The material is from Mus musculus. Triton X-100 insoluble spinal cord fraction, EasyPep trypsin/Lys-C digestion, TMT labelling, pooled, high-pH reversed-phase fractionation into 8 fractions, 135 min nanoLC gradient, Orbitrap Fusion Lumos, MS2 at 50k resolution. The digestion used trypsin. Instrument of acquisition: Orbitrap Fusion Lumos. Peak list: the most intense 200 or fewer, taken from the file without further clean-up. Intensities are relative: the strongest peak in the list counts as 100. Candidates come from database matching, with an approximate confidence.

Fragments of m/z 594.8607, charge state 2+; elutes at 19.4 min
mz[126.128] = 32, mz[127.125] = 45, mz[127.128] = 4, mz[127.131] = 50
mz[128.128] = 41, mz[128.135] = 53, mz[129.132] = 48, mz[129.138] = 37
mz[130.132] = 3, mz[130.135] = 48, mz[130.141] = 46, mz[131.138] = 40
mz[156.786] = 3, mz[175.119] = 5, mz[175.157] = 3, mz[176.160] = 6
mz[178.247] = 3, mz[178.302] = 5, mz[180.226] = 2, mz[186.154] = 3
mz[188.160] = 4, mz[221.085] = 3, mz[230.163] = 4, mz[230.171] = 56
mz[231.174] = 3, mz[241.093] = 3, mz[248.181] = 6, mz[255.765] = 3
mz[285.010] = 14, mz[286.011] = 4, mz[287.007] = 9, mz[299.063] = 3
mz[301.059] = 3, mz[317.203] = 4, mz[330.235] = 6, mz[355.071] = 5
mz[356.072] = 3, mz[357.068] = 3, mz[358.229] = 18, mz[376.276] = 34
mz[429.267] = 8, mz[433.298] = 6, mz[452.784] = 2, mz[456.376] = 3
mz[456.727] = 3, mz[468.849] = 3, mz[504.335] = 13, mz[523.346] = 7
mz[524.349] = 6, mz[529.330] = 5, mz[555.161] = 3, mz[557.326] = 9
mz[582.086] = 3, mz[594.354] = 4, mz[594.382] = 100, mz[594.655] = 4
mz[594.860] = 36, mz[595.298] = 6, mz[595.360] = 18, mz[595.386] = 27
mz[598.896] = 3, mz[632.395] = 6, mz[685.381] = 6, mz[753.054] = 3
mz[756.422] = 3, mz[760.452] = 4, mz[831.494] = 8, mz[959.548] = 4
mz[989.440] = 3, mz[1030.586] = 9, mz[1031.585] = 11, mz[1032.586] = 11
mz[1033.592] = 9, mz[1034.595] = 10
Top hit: (+229.16)-QAQQAGK(+229.16) [0.99]
Modified residues: a TMT 6/10/11-plex tag on the N-terminus and a TMT 6/10/11-plex tag on K7; Mass error: +3.4 ppm; Protein: Enhancer of rudimentary homolog (Erh, P84089); Protein positions: 98-104; Stretches of unproven order: none
Peak labels: reporter ion at 126.13, reporter ion at 127.13, reporter ion at 127.13, reporter ion at 127.13, reporter ion at 128.13, reporter ion at 128.14, reporter ion at 129.13, reporter ion at 129.14, reporter ion at 130.13, reporter ion at 130.14, reporter ion at 130.14, reporter ion at 131.14, tag ion at 230.17, tag ion M+1 at 231.17, a1 at 330.24, b1 at 358.23, y1 at 376.28, b2 at 429.27, y2 at 433.30, y3 at 504.34, a3 at 529.33, b3 at 557.33, precursor++ at 594.86, precursor++ M+1 at 595.36, y4 at 632.40, b4 at 685.38, b5 at 756.42, y5 at 760.45, y6 at 831.49